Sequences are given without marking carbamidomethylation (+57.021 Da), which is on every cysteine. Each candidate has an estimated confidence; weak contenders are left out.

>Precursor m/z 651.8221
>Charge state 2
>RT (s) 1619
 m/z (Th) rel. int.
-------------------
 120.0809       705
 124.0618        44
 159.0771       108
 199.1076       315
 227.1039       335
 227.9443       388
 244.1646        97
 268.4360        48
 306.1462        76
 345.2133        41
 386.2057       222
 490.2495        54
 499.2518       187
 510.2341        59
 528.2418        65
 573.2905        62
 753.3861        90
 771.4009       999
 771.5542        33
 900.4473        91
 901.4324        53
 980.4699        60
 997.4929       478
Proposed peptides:
* TGFPEPTNNTPK | secure
Molecular formula: C57H87N15O20
Precursor error: +3.4 ppm
Intensity explained: 86%
Bonds covered: 7 of 11
Neutral mass: 1301.630 Da
Order taken from the database: T1-G2, P6-T7, P11-K12
Marked peaks: imm F = 120.0809, b2 = 159.0771, int. PT = 199.1076, int. PE = 227.1039, y2 = 244.1646, b3 = 306.1462, y3 = 345.2133, y7(2+) = 386.2057, y9-H2O(2+) = 490.2495, y9(2+) = 499.2518, int. PTNNT = 528.2418, y5 = 573.2905, y7-H2O = 753.3861, y7 = 771.4009, y8 = 900.4473, y9-NH3 = 980.4699, y9 = 997.4929

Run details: Organisms in this study: Mus musculus and Heterocephalus glaber. Sample conditions: extract: in-gel tryptic digest. Peptides were produced with trypsin as the protease. Spectra from Orbitrap Exploris 480, fragmentation method HCD.